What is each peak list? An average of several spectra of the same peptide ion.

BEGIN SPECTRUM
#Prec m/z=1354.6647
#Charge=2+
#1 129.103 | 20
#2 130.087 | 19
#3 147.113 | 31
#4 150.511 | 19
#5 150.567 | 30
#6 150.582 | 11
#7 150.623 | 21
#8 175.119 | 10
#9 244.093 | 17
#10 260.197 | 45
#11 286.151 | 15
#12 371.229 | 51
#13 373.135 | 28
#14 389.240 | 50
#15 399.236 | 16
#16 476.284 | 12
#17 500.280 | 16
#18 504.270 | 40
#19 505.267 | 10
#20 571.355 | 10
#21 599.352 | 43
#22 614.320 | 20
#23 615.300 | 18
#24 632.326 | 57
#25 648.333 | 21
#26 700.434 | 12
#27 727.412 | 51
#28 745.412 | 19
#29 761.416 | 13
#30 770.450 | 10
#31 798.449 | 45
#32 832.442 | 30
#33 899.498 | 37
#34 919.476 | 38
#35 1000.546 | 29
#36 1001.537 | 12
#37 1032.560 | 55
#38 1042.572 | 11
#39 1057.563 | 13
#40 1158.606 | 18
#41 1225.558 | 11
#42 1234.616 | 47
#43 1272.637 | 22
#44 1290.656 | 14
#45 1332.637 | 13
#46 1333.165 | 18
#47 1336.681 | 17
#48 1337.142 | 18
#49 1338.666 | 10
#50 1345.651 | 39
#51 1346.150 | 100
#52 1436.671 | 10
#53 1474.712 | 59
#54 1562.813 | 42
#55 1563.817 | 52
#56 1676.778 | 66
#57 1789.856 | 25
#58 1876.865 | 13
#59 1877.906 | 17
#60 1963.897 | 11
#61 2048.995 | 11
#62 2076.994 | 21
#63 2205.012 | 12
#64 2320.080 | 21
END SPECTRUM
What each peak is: 147.113 = y1; 260.197 = y2; 389.240 = y3; 504.270 = y4; 632.326 = y5; 745.412 = y6; 832.442 = y7; 919.476 = y8; 1032.560 = y9; 1234.616 = y11; 1436.671 = y13; 286.151 = b2; 399.236 = b3; 500.280 = b4; 599.352 = b5; 727.412 = b6; 798.449 = b7; 899.498 = b8; 1000.546 = b9; 1057.563 = b10; 1158.606 = b11; 1272.637 = b12; 1474.712 = b14; 1676.778 = b16; 1789.856 = b17; 1876.865 = b18; 1963.897 = b19; 2076.994 = b20; 2320.080 = b22; 129.103 = y1-H2O; 130.087 = y1-NH3; 371.229 = y3-H2O; 614.320 = y5-H2O; 615.300 = y5-NH3; 1332.637 = y12-NH3; 571.355 = a5; 770.450 = a7; 2048.995 = a20; 1345.651 = prec-H2O^2; 1346.150 = prec-NH3^2; 244.093 = internal QD; 373.135 = internal QDE; 505.267 = y4+i; 1001.537 = b9+i
Putative peptide: RELTVQATTGTNSDSDLSSIQDEIK
Certainty: 0.99
Mods: none | Molecular formula: C110H186N32O47 | Share of listed intensity explained: 78% | Order not shown by the fragments: R1-E2, S13-D14, S15-D16

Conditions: Organism of origin: Escherichia coli. The method of fragmentation was HCD.